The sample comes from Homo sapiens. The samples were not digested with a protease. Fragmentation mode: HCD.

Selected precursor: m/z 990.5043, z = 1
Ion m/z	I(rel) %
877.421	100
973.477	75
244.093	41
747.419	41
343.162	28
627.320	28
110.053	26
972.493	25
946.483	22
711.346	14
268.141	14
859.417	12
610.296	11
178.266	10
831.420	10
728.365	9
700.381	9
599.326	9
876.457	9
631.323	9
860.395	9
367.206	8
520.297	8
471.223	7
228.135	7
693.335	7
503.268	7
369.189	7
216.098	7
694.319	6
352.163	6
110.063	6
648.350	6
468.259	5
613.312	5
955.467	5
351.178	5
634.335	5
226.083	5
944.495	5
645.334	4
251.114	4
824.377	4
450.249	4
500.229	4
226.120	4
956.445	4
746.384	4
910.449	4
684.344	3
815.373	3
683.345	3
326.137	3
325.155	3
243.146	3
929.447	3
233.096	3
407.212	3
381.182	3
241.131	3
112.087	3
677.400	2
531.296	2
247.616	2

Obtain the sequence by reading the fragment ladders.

Charge 1+ and m/z 990.5043 put the neutral mass of the precursor at 989.497 Da.

y series | from C-terminus | start H2O + H+ (19.018):
y ion 520.297: +501.279 = residues left unassigned
y ion 648.350: +128.053 = Q
y ion 747.419: +99.069 = V
y ion 876.457: +129.038 = E
Delta mass, final y ion to intact peptide (MH+): 114.05 = N

b series (read from the N-terminus; start 1.007, a proton):
b2 244.093: +243.086 = maybe D + Q, or E + N, or G + W; order not shown
b3 343.162: +99.069 = V
b4 471.223: +128.061 = Q
b5 627.320: +156.097 = R
b6 728.365: +101.045 = T
b7 859.417: +131.052 = M
MH+ less water exceeds the last b ion by 113.08, corresponding to L/I

With a calculated mass of 989.496 Da, NEVQRTML is the matched peptide. The masses do not tell L from I, so that choice is not read from the ladders.

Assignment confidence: 99%
Annotated peaks: imm(R-NH3) = 112.09; a2 = 216.10; internal VQ = 228.14; internal TM = 233.10; b2 = 244.09; b3 = 343.16; b4 = 471.22; y4-NH3 = 503.27; y4 = 520.30; a5 = 599.33; b5-NH3 = 610.30; b5 = 627.32; y5-NH3 = 631.32; y5 = 648.35; b6-NH3 = 711.35; b6 = 728.37; y6 = 747.42; a7 = 831.42; b7 = 859.42; y7 = 876.46; precursor-H2O = 972.49; precursor-NH3 = 973.48